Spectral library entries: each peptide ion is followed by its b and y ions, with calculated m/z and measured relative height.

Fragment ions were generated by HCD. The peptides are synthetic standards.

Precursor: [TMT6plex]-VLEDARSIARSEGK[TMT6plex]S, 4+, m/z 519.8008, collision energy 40
m/z=329.239, I=9 "b1" | m/z=442.323, I=6 "b2"
m/z=457.269, I=2 "b6(2+)" | m/z=463.308, I=2 "y2"
m/z=464.270, I=100 "y11(3+)" | m/z=482.275, I=4 "y7(2+)"
m/z=500.785, I=1 "b7(2+)" | m/z=502.613, I=3 "y12(3+)"
m/z=538.817, I=4 "y8(2+)" | m/z=557.327, I=2 "b8(2+)"
m/z=571.365, I=6 "b3" | m/z=582.333, I=13 "y9(2+)"
m/z=583.322, I=3 "y14(3+)" | m/z=592.845, I=1 "b9(2+)"
m/z=649.372, I=2 "y4" | m/z=686.392, I=35 "b4"
m/z=736.404, I=3 "y5"

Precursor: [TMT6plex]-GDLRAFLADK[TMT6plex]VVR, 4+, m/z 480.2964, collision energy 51
m/z=175.119, I=67 "y1" | m/z=274.187, I=7 "y2"
m/z=287.192, I=19 "b1" | m/z=336.206, I=9 "b4(2+)"
m/z=365.760, I=15 "y4(2+)" | m/z=371.724, I=3 "b5(2+)"
m/z=373.256, I=4 "y3" | m/z=402.219, I=100 "b2"
m/z=423.274, I=1 "y5(2+)" | m/z=445.258, I=5 "b6(2+)"
m/z=458.793, I=4 "y6(2+)" | m/z=501.800, I=3 "b7(2+)"
m/z=506.322, I=2 "y11(3+)" | m/z=515.303, I=8 "b3"
m/z=515.977, I=1 "b10(3+)" | m/z=537.319, I=2 "b8(2+)"
m/z=588.869, I=1 "y8(2+)" | m/z=594.832, I=12 "b9(2+)"
m/z=624.387, I=2 "y9(2+)" | m/z=671.404, I=2 "b4"
m/z=742.441, I=1 "b5"

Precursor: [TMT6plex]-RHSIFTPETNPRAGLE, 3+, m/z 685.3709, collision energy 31
m/z=148.060, I=15 "y1" | m/z=261.145, I=5 "y2"
m/z=262.169, I=4 "b2(2+)" | m/z=305.685, I=11 "b3(2+)"
m/z=321.682, I=2 "y6(2+)" | m/z=362.227, I=20 "b4(2+)"
m/z=386.271, I=7 "b1" | m/z=435.761, I=50 "b5(2+)"
m/z=486.285, I=100 "b6(2+)" | m/z=534.811, I=6 "b7(2+)"
m/z=542.275, I=66 "y10(2+)" | m/z=592.799, I=16 "y11(2+)"
m/z=599.333, I=37 "b8(2+)" | m/z=610.362, I=3 "b3"
m/z=642.357, I=67 "y6" | m/z=649.856, I=10 "b9(2+)"
m/z=706.878, I=35 "b10(2+)" | m/z=723.446, I=7 "b4"
m/z=756.400, I=19 "y7" | m/z=857.448, I=37 "y8"
m/z=870.515, I=9 "b5" | m/z=971.562, I=13 "b6"
m/z=986.490, I=11 "y9" | m/z=1083.543, I=71 "y10"
m/z=1184.591, I=10 "y11" | m/z=1331.659, I=5 "y12"

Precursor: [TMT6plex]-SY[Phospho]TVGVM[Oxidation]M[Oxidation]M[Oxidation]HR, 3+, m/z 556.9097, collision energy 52
m/z=175.119, I=100 "y1" | m/z=312.178, I=44 "y2"
m/z=317.202, I=79 "b1" | m/z=459.213, I=4 "y3"
m/z=560.232, I=70 "b2" | m/z=661.280, I=66 "b3"
m/z=760.348, I=20 "b4" | m/z=817.369, I=29 "b5"

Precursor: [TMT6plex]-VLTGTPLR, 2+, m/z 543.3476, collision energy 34
m/z=175.119, I=100 "y1" | m/z=288.203, I=2 "y2"
m/z=329.239, I=63 "b1" | m/z=385.256, I=13 "y3"
m/z=442.323, I=31 "b2" | m/z=486.303, I=3 "y4"
m/z=600.392, I=21 "b4" | m/z=644.373, I=27 "y6"
m/z=701.440, I=85 "b5" | m/z=757.457, I=62 "y7"
m/z=911.576, I=26 "b7"

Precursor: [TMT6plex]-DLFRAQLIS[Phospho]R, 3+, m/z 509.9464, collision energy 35
m/z=175.119, I=15 "y1" | m/z=345.197, I=73 "b1"
m/z=381.229, I=57 "b4(2+)" | m/z=416.748, I=8 "b5(2+)"
m/z=458.281, I=100 "b2" | m/z=480.777, I=50 "b6(2+)"
m/z=537.319, I=44 "b7(2+)" | m/z=593.861, I=17 "b8(2+)"
m/z=605.350, I=32 "b3"

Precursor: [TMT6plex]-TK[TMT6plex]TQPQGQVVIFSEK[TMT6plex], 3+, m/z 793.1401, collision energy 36
m/z=331.218, I=2 "b1" | m/z=344.742, I=2 "b2(2+)"
m/z=370.213, I=1 "y4(2+)" | m/z=376.276, I=20 "y1"
m/z=395.265, I=4 "b3(2+)" | m/z=459.295, I=34 "b4(2+)"
m/z=505.318, I=11 "y2" | m/z=507.821, I=3 "b5(2+)"
m/z=571.850, I=26 "b6(2+)" | m/z=592.350, I=35 "y3"
m/z=600.361, I=20 "b7(2+)" | m/z=664.390, I=100 "b8(2+)"
m/z=688.476, I=3 "b2" | m/z=713.925, I=68 "b9(2+)"
m/z=730.919, I=2 "y11(2+)" | m/z=739.419, I=59 "y4"
m/z=763.459, I=43 "b10(2+)" | m/z=789.523, I=5 "b3"
m/z=820.001, I=11 "b11(2+)" | m/z=852.503, I=46 "y5"
m/z=893.535, I=2 "b12(2+)" | m/z=917.582, I=23 "b4"
m/z=951.571, I=36 "y6" | m/z=1050.640, I=13 "y7"
m/z=1142.693, I=5 "b6" | m/z=1178.698, I=2 "y8"
m/z=1199.715, I=4 "b7" | m/z=1235.720, I=9 "y9"
m/z=1327.773, I=5 "b8" | m/z=1363.778, I=2 "y10"
m/z=1426.842, I=4 "b9" | m/z=1460.831, I=6 "y11"
m/z=1525.910, I=3 "b10"

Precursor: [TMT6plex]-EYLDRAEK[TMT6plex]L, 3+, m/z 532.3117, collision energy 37
m/z=132.102, I=5 "y1" | m/z=359.213, I=28 "b1"
m/z=423.274, I=100 "y5(2+)" | m/z=453.748, I=35 "b5(2+)"
m/z=480.787, I=5 "y6(2+)" | m/z=489.266, I=5 "b6(2+)"
m/z=489.360, I=46 "y2" | m/z=522.276, I=53 "b2"
m/z=537.329, I=7 "y7(2+)" | m/z=553.788, I=23 "b7(2+)"
m/z=618.402, I=30 "y3" | m/z=618.861, I=37 "y8(2+)"
m/z=635.360, I=33 "b3" | m/z=689.440, I=48 "y4"
m/z=750.387, I=66 "b4" | m/z=1106.568, I=4 "b7"